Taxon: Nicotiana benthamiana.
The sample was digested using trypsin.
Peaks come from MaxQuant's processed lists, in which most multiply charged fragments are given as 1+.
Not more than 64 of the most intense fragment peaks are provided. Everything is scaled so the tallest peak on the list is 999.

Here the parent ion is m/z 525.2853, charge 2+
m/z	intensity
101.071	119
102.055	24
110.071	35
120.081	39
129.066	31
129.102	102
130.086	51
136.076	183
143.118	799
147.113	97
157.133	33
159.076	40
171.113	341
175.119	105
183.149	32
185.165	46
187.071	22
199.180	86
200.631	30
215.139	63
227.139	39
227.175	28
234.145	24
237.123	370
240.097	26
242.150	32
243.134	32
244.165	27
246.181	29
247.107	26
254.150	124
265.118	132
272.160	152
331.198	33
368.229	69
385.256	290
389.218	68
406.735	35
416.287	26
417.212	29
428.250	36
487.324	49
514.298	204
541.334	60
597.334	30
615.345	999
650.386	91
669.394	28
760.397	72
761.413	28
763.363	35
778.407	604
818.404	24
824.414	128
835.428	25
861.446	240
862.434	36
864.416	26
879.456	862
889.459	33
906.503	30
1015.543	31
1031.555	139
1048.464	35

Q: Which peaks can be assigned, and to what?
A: 102.06 (E immonium), 136.08 (Y immonium), 143.12 (a2), 171.11 (b2), 175.12 (y1), 215.14 (IT internal), 237.12 (TY-CO internal), 244.17 (a3), 247.11 (TY-H2O internal), 254.15 (b3-H2O), 265.12 (TY internal), 272.16 (b3), 368.23 (y3-NH3), 385.26 (y3), 417.21 (b4-H2O), 514.30 (y4), 597.33 (y5-H2O), 615.35 (y5), 760.40 (y6-H2O), 778.41 (y6), 861.45 (y7-H2O), 862.43 (y7-NH3), 879.46 (y7)

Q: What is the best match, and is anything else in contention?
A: GITYTEPLR (prob. 0.99)